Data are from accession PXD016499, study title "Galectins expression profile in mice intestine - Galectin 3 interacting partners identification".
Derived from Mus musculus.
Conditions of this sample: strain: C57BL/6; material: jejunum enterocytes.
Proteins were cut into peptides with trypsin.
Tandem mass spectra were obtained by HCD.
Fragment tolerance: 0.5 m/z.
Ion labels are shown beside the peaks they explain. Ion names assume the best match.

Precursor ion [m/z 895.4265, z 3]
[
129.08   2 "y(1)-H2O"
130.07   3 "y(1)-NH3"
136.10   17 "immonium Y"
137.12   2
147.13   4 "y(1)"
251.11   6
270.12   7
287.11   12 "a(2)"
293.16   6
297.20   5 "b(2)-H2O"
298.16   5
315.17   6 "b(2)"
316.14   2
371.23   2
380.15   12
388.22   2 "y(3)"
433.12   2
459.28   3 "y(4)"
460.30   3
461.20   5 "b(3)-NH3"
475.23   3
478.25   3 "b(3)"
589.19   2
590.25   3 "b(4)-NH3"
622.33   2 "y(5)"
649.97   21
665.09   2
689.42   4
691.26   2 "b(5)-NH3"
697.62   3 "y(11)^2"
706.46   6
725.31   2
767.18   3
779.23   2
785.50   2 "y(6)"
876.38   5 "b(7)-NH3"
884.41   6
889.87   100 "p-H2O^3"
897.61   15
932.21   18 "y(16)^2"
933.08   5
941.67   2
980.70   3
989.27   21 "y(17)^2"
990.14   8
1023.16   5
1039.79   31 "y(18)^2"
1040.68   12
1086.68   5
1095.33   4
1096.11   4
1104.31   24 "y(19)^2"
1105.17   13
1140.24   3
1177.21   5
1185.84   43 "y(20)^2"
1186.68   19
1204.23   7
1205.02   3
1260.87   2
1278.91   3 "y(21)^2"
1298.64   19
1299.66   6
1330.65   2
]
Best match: QWYETNAPSTIRDYSSYYAQIK, 99%
Mods: none; Matched intensity: 57%; Protein: Keratin, type I cytoskeletal 20 (Krt20, Q9D312); Protein positions: 111-132; Protein's organism: Mus musculus; Neutral mass: 2683.258 Da; Stretches of unproven order: A7-I11, R12-S16, Q20-I21